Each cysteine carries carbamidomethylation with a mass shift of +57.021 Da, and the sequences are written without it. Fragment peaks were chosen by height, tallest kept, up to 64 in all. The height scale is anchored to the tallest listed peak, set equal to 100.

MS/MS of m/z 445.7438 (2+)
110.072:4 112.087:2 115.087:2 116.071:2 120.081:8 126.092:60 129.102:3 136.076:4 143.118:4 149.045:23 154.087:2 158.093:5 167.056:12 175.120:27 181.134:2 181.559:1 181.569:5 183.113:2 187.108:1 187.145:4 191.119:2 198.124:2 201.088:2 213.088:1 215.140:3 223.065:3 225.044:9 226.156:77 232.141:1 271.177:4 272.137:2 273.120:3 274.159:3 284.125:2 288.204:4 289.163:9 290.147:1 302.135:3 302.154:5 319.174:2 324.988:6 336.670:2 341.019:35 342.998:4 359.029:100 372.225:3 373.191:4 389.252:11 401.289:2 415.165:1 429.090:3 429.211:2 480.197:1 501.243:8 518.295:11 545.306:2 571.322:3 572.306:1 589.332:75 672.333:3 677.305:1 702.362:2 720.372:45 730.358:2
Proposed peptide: K(+42.01)MAETLR
Estimated confidence: near certain
Modified residues: acetylation on K1
Elemental formula: C37H67N11O12S
Precursor mass error: +4.4 ppm
Intensity explained: 43%
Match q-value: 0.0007
Protein: Translation initiation factor eIF2B subunit delta (GCD2, P12754)
Taxon: Saccharomyces cerevisiae
Order taken from the database: none
Fragment annotation: {"imm R-NH3": 112.087, "imm K(ac)-NH3": 126.092, "a1": 143.118, "y1-NH3": 158.093, "y1": 175.120, "y2-NH3": 271.177, "a2": 274.159, "int AET-H2O": 284.125, "y2": 288.204, "int AET": 302.135, "b2": 302.154, "y3-NH3": 372.225, "b3": 373.191, "y3": 389.252, "y4": 518.295, "y5-H2O": 571.322, "y5-NH3": 572.306, "y5": 589.332, "y6-H2O": 702.362, "y6": 720.372}

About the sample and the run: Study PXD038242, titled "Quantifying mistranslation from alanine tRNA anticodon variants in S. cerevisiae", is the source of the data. The sample was sourced from Saccharomyces cerevisiae. Sample conditions: material: cells; medium: medium lacking leucine and uracil. The protein sample was treated with trypsin for digestion. Note that the data were acquired on Orbitrap Eclipse with HCD fragmentation.